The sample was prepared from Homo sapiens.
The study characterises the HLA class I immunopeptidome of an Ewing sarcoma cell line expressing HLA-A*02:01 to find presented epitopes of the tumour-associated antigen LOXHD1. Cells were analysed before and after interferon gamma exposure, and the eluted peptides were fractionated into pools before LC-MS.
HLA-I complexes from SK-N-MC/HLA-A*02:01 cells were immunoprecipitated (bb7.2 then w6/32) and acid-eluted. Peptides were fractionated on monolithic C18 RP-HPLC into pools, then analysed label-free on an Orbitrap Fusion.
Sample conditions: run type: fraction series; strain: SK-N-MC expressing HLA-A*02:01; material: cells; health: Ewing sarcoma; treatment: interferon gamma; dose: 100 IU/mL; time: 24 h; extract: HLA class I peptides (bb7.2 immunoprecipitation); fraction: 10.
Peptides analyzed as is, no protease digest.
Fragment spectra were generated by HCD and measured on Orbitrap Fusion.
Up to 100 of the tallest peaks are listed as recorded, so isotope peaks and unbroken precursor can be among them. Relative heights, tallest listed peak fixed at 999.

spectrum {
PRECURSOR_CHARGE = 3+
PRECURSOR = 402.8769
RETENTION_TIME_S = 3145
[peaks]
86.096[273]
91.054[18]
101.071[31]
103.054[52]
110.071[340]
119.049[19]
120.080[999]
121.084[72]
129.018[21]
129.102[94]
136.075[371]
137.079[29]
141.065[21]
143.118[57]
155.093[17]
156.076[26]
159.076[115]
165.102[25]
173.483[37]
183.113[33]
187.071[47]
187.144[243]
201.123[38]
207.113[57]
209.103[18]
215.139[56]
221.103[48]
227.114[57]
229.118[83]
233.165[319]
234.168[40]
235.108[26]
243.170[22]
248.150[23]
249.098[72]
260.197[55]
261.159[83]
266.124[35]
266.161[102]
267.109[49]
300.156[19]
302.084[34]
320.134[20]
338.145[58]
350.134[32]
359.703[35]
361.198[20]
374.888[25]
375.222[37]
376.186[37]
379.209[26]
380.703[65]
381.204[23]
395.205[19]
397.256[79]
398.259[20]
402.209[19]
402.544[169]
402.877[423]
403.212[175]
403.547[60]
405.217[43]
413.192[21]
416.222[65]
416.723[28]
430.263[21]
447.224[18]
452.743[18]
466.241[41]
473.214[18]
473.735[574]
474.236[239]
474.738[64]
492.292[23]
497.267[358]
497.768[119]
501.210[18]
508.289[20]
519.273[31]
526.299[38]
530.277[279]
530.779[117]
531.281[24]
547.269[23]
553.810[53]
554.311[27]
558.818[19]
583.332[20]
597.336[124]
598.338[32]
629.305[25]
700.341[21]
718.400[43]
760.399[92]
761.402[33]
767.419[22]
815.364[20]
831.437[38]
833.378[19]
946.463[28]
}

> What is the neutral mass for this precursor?
A neutral mass of 1205.609 Da follows from (m/z − 1.00728) × 3.

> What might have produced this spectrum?
FLDAYAEHKL [confident]

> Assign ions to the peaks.
86.096: L/I immonium
110.071: H immonium
120.080: F immonium
121.084: F immonium isotope
136.075: Y immonium
137.079: Y immonium isotope
159.076: internal-DA-CO
187.071: internal-DA
201.123: internal-LD-CO
207.113: internal-AY-CO
229.118: internal-LD
233.165: a2+
234.168: a2+ isotope
235.108: internal-AY
243.170: y2-NH3+
249.098: internal-EH-H2O
260.197: y2+
261.159: b2+
266.161: internal-HK
267.109: internal-EH
300.156: internal-LDA
320.134: internal-AEH-H2O
338.145: internal-AEH
350.134: internal-DAY
376.186: b3+
380.703: y6++
381.204: y6++ isotope
395.205: internal-EHK
397.256: y3+
398.259: y3+ isotope
402.877: precursor+++
403.212: precursor+++ isotope
403.547: precursor+++ 2nd isotope
416.222: y7++
416.723: y7++ isotope
447.224: b4+
466.241: internal-AEHK
473.735: y8++
474.236: y8++ isotope
474.738: y8++ 2nd isotope
501.210: internal-YAEH
508.289: y4-H2O+
526.299: y4+
530.277: y9++
530.779: y9++ isotope
531.281: y9++ 2nd isotope
597.336: y5+
598.338: y5+ isotope
760.399: y6+
761.402: y6+ isotope
831.437: y7+
946.463: y8+

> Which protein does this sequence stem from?
Lysosomal acid glucosylceramidase (GBA1, P04062), residues 255 to 264.

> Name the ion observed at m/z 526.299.
m/z 526.299 represents y4+, namely the last 4 residues (EHKL), charge 1+.

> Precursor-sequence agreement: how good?
Theoretical m/z = 402.8766, thus error = +0.7 ppm.